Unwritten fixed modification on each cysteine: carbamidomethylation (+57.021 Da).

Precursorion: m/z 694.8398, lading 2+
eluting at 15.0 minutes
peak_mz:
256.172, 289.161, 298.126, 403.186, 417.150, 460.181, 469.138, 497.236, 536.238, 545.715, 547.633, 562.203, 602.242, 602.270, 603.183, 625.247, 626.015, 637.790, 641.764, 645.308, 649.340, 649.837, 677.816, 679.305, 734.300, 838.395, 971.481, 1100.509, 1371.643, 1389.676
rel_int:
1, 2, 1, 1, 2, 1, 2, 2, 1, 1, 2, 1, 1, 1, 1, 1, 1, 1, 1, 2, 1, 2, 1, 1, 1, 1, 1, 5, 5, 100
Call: VRECGAQGLENR
Confidence: 0.90
Alternatives: nothing close
Monoisotopic mass: 1387.6626 Da; Precursor error: +1.7 ppm; Bond coverage: 5 of 11; Precursor neutral mass: 1387.665 Da; Residues the ladder does not order: E3-G5, A6-L9, N11-R12
Assignments:
b2: 256.172
y2: 289.161
b5: 602.270
y11 2+: 645.308
b9: 971.481
b10: 1100.509

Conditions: The sample analysed here came from Caulobacter vibrioides NA1000. Conditions of this sample: strain: NA1000; material: whole cells. Proteolytic enzyme: trypsin. Measurements were performed with timsTOF Pro as the instrument.